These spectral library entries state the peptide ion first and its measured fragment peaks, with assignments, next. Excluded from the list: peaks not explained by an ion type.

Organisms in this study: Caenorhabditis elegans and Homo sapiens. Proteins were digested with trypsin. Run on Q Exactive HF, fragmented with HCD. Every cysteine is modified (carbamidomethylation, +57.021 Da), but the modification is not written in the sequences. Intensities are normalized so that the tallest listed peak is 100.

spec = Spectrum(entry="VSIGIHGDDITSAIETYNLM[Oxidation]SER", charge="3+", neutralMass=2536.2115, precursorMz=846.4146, mz=np.array([175.119,187.108,391.195,538.229,589.296,607.357,624.820,651.316,701.359,765.357,864.422,894.432,928.421,965.471,1007.518,1029.472,1090.558,1094.515,1158.508,1177.583,1207.603,1248.626,1266.635,1271.585]), intensity=np.array([56,20,48,45,23,23,25,32,58,59,54,62,57,76,52,85,25,100,76,31,24,51,67,21]), assignment=["y1","b2","y3","y4","b12-H2O(2+)","b6","b13-H2O(2+)","y5","y6-CH4SO","y6","y7-CH4SO","b9","y7","y8-CH4SO","b10","y8","b11-H2O","y9-CH4SO","y9","b12-H2O","y10-CH4SO","b13-H2O","b13","y10"])
Conf.: firm

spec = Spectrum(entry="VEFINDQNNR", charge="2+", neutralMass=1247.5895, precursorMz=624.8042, mz=np.array([102.056,112.087,120.081,158.092,175.118,201.124,228.134,229.118,233.165,249.123,259.108,261.159,277.118,289.161,358.136,375.202,376.187,386.179,403.204,513.250,514.235,531.264,646.291,760.333,873.420,1003.462,1020.486,1131.510,1149.520]), intensity=np.array([8,1,48,2,8,62,3,100,38,6,3,7,6,5,2,3,22,3,5,2,6,30,20,82,32,4,39,3,5]), assignment=["Imm-E","Imm-R-NH3","Imm-F","y1-NH3","y1","a2","int. IN","b2","int. FI-CO","int. EF-CO","int. EF-H2O","int. FI","int. EF","y2","int. NDQ","int. FIN","b3","y3-NH3","y3","y4-H2O","y4-NH3","y4","y5","y6","y7","y8-NH3","y8","y9-H2O","y9"])
Conf.: firm